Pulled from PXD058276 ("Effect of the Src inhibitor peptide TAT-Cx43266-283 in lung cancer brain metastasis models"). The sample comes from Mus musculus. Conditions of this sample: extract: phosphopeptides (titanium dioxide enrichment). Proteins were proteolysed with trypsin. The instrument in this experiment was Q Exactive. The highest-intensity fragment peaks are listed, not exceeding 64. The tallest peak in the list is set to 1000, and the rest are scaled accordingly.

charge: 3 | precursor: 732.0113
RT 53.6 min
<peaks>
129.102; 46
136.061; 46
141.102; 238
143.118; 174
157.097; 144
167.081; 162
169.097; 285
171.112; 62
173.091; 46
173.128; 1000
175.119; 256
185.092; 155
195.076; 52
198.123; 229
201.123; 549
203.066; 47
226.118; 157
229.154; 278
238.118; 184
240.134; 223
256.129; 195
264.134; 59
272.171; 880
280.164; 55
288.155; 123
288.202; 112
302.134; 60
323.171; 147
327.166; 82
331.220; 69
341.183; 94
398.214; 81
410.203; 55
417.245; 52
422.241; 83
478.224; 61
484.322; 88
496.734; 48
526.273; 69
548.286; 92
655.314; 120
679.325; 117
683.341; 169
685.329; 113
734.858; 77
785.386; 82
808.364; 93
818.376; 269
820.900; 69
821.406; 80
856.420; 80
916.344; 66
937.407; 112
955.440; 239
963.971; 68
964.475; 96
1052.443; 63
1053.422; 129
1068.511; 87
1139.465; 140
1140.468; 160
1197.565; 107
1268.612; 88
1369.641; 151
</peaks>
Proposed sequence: SLSPAATVTAELHYEQGS[+79.9663]PR
Match confidence: near certain
Modified residues: phosphorylation on S18 | Elemental formula: C91H145N26O35P | Calculated mass: 2193.0103 Da | Explained intensity: 68% | Protein: Phospholipid transfer protein C2CD2L (C2cd2l, Q80X80) | Protein positions: 394-413 | Residues whose order the peaks leave open: S1-L2, P4-L12, H13-S18
Fragment ions: 141.10 -> int PA-CO, 157.10 -> int SP-CO, 167.08 -> int SP-H2O, 169.10 -> int PA, 173.09 -> int AT, 173.13 -> a2, 175.12 -> y1, 185.09 -> int SP, 201.12 -> b2, 238.12 -> int SPA-H2O, 240.13 -> int PAA, 256.13 -> int SPA, 272.17 -> y2, 288.16 -> b3, 302.13 -> int TAE, 327.17 -> int SPAA, 341.18 -> int PAAT, 398.21 -> y4-H3PO4, 478.22 -> y8-H3PO4^2+, 526.27 -> y5-H3PO4, 655.31 -> y6-H3PO4, 685.33 -> y12-H3PO4^2+, 734.86 -> y13-H3PO4^2+, 785.39 -> y14-H3PO4^2+, 818.38 -> y7-H3PO4, 820.90 -> y15-H3PO4^2+, 821.41 -> y15-H3PO4^2+ isotope, 856.42 -> y16-H3PO4^2+, 955.44 -> y8-H3PO4, 1053.42 -> y8, 1068.51 -> y9-H3PO4, 1197.57 -> y10-H3PO4, 1369.64 -> y12-H3PO4